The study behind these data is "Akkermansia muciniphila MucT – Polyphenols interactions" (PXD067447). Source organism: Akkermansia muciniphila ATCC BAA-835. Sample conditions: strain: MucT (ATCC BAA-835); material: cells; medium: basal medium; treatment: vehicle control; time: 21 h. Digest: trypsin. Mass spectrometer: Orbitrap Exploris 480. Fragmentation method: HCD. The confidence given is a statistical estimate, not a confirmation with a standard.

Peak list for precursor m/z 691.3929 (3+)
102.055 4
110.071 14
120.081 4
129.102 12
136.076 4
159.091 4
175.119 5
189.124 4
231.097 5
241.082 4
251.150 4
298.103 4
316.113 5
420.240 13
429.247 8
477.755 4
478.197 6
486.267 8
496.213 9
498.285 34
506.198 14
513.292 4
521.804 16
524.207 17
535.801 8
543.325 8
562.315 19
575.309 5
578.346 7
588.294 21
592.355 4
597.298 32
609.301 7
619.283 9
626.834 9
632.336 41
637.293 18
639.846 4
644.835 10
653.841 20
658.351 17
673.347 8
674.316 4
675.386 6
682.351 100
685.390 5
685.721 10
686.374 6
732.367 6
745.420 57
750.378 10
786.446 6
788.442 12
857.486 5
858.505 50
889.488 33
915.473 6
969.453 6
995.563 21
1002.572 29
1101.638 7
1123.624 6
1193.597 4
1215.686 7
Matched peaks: 175.119 = y1, 788.442 = y6, 889.488 = y7, 1002.572 = y8, 1101.638 = y9, 1215.686 = y10, 543.325 = b5, 658.351 = b6, 786.446 = b7, 857.486 = b8, 429.247 = b8(2+), 486.267 = b9(2+), 535.801 = b10(2+), 120.081 = b2-17(2+), 420.240 = b8-18(2+), 477.755 = b9-17(2+), 685.390 = precursor-18(3+), 685.721 = precursor-17(3+), 159.091 = W immonium
Best hit: RVTSVDKANVLTNSLLWR 0.99
Formula: C91H154N28O27; Calculated mass: 2071.1538 Da; Precursor mass error: +1.5 ppm; Matched intensity: 23%; Taxon: Akkermansia muciniphila; Neutral mass: 2071.157 Da